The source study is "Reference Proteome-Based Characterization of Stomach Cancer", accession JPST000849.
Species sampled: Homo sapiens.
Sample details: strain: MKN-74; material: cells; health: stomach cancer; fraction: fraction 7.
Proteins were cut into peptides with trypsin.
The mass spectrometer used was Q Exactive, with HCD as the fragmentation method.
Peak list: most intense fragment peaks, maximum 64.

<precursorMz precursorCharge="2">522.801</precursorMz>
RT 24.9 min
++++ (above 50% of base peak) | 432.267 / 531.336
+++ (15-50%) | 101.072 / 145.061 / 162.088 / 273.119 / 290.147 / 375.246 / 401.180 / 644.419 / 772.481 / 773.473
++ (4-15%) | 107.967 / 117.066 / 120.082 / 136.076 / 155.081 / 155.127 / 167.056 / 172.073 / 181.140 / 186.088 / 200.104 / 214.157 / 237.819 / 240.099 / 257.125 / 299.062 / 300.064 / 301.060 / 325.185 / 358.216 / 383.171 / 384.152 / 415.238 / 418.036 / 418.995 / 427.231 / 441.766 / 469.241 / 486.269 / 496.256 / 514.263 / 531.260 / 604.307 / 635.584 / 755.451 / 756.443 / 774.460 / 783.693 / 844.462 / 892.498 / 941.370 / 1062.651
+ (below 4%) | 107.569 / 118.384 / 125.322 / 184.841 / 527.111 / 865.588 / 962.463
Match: SGQQIVGPPR[+6.0201] [99%]
Monoisotopic mass: 1043.5819 Da; Matched intensity: 67%; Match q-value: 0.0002; Protein: NSFL1 cofactor p47 (NSFL1C, Q9UNZ2); Location: 102-111; Precursor neutral mass: 1043.587 Da; Residues the ladder does not order: S1-G2
Peak assignments: 181.14 y1 +R[+6.0201], 375.25 y3 +PP, 432.27 y4 +G, 531.34 y5 +V, 644.42 y6 +I, 772.48 y7 +Q, 145.06 b2 +SG, 273.12 b3 +Q, 401.18 b4 +Q, 514.26 b5 +I, 358.22 y3-NH3, 415.24 y4-NH3, 755.45 y7-NH3, 383.17 b4-H2O, 384.15 b4-NH3, 496.26 b5-H2O, 117.07 a2, 486.27 a5, 155.08 int(GP), 186.09 int(GQ), 257.13 int(QQ), 427.23 int(GQQI), 101.07 immonium Q